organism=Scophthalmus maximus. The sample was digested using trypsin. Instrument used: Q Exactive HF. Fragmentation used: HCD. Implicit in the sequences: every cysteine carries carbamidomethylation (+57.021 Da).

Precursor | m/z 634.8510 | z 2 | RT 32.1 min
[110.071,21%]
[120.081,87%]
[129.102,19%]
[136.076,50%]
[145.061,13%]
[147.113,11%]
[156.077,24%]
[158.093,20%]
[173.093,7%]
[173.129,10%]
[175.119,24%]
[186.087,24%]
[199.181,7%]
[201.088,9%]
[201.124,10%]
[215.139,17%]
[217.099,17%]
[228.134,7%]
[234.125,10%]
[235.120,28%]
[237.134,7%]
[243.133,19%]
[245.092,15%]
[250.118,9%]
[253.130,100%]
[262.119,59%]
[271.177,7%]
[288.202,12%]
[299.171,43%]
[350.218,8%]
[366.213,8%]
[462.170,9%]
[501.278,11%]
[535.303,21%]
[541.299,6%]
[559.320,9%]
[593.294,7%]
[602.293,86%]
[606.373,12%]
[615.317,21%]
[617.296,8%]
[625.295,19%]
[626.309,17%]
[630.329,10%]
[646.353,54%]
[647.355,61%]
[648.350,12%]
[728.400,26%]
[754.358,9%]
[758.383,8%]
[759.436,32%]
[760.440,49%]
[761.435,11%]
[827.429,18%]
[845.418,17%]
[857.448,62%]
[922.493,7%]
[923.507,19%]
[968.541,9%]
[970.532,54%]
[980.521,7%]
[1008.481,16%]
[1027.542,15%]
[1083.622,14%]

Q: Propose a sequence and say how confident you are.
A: NALIEINPQTR (very high, 99%)

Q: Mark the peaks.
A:
158.093 → a2
175.119 → y1
186.087 → b2
271.177 → a3
299.171 → b3
501.278 → y4
541.299 → b5
615.317 → y5
728.400 → y6
857.448 → y7
970.532 → y8
1083.622 → y9

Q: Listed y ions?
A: y1, y4, y5, y6, y7, y8 and y9.